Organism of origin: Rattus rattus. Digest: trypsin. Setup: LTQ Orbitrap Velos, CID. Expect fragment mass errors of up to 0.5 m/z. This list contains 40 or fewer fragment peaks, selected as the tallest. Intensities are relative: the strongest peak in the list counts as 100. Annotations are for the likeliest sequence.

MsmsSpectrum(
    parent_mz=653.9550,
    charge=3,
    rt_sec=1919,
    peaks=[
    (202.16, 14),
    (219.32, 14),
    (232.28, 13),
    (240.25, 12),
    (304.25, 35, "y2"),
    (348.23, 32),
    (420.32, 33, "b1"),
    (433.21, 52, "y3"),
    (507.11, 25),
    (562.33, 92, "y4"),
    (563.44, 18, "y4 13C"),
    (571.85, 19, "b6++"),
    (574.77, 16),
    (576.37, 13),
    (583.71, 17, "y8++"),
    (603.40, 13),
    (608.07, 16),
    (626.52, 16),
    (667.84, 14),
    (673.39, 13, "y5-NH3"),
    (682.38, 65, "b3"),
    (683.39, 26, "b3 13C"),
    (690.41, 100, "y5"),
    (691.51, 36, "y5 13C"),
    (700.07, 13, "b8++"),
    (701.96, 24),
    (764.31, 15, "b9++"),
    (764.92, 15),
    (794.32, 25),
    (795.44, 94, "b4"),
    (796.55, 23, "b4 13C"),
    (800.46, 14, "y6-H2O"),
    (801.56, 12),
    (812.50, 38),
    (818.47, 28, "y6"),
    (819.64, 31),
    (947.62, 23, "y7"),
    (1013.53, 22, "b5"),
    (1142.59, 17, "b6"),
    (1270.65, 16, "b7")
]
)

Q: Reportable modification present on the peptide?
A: Yes. Modification entry: an iTRAQ 8-plex tag on the N-terminus, oxidation on M2 and dioxidation on W5.

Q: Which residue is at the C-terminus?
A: Arginine, written R.

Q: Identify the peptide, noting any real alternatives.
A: (+304.21)-DM(+15.99)DLW(+31.99)EQQEEER 90%

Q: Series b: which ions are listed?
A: b1, b3, b4, b5, b6, b7, b8 and b9.

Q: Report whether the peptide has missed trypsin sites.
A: It has none.

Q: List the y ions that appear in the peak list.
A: y2, y3, y4, y5, y6, y7 and y8.